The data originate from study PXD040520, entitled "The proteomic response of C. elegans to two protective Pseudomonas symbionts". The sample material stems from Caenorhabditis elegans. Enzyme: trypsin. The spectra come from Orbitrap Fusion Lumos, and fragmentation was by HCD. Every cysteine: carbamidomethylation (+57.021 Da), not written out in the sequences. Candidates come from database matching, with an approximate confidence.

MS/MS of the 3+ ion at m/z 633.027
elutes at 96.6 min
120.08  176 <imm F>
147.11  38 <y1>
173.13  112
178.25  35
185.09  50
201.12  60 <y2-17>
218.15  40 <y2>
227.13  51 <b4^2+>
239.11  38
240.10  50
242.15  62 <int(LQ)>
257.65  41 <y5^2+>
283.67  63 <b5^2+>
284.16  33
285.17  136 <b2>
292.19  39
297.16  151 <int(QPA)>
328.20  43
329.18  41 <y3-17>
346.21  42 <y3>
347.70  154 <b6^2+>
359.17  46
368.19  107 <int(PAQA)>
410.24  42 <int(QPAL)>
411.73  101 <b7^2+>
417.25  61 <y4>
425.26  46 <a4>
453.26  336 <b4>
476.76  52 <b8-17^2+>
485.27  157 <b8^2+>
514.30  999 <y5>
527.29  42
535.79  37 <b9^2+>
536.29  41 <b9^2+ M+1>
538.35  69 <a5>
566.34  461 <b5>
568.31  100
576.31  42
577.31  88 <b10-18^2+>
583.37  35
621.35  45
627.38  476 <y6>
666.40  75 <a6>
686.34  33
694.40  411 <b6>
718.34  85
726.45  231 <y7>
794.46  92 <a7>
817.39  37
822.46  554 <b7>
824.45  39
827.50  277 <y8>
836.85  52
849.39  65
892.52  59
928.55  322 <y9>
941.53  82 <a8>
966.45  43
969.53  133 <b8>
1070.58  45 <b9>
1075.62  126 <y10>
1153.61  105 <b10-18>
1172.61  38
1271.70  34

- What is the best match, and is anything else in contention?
  #1 RQPALQQFTTVLPAQAK: 0.99

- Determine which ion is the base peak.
  The signal at m/z 514.30 corresponds to y5, namely the last 5 residues (PAQAK), charge 1+.

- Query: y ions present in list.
  y1, y2, y3, y4, y5, y6, y7, y8, y9 and y10.

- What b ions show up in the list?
  b2, b4, b5, b6, b7, b8 and b9.

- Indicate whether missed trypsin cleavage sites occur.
  1 missed: after R1.